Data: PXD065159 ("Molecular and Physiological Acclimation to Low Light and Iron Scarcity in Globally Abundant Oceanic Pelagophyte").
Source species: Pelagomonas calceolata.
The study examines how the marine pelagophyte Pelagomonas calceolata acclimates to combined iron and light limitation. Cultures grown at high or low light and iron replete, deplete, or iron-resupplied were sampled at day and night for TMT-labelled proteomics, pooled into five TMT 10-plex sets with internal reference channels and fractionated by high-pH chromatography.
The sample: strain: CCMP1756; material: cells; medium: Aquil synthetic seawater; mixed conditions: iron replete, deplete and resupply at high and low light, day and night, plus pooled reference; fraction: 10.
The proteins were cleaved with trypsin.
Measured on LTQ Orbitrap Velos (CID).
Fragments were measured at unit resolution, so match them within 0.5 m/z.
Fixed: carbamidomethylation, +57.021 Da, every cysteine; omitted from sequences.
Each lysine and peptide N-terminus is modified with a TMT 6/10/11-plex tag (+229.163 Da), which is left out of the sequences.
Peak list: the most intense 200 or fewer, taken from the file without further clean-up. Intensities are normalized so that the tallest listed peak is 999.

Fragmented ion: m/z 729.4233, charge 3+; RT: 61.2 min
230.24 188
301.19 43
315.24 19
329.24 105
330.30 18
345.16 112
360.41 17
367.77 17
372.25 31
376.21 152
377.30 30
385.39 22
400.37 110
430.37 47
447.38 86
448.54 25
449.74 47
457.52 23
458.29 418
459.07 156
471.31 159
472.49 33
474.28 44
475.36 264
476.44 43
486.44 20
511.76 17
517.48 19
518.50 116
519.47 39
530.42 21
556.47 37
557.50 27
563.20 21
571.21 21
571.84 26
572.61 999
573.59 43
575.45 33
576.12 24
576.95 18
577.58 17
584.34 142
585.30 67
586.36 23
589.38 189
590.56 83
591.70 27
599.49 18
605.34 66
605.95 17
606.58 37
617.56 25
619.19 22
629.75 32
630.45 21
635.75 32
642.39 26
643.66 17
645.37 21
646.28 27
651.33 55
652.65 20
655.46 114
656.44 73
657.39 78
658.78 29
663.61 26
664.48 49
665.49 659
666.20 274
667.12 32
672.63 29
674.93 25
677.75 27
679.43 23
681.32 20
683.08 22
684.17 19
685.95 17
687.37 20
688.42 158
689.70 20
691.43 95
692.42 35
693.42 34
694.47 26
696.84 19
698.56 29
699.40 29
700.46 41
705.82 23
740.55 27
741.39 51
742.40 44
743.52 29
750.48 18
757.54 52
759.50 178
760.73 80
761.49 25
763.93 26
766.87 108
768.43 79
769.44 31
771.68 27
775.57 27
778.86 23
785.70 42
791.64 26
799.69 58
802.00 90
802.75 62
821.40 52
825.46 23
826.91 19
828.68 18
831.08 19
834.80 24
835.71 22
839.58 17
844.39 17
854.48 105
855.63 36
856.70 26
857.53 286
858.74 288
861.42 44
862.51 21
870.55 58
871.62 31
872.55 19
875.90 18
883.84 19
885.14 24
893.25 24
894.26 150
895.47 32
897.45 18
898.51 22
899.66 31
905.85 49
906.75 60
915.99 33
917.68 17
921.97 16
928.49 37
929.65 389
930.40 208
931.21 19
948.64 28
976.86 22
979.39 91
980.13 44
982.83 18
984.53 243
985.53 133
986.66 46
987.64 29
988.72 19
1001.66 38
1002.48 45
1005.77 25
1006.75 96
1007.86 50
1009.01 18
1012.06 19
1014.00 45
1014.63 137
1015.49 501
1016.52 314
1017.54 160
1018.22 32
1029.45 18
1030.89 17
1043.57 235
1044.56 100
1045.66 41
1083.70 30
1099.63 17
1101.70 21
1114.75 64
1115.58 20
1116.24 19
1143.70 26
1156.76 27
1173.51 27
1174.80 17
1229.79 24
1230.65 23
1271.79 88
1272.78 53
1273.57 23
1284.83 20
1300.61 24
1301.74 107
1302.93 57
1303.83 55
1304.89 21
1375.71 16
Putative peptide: VAALASDADLDRAVAAAK (99%)
Modified residues: only the fixed ones
Calculated monoisotopic mass: 2185.2472 Da
Cleavages seen: 14 of 17
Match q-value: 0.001
Protein's organism: Pelagomonas calceolata
Marked peaks: 301.19 a1+, 329.24 b1+, 376.21 y1+, 377.30 y1+ isotope, 400.37 b2+, 447.38 y2+, 448.54 y2+ isotope, 458.29 y7++, 471.31 b3+, 472.49 b3+ isotope, 572.61 y9++, 584.34 b4+, 585.30 b4+ isotope, 589.38 y4+, 590.56 y4+ isotope, 655.46 b5+, 665.49 y11++, 688.42 y5+, 759.50 y6+, 766.87 y13++, 802.00 y14++, 857.53 b7+, 858.74 y15++, 894.26 y16++, 928.49 b8+, 929.65 y17++, 1043.57 b9+, 1044.56 b9+ isotope, 1143.70 y9+, 1271.79 b11+, 1272.78 b11+ isotope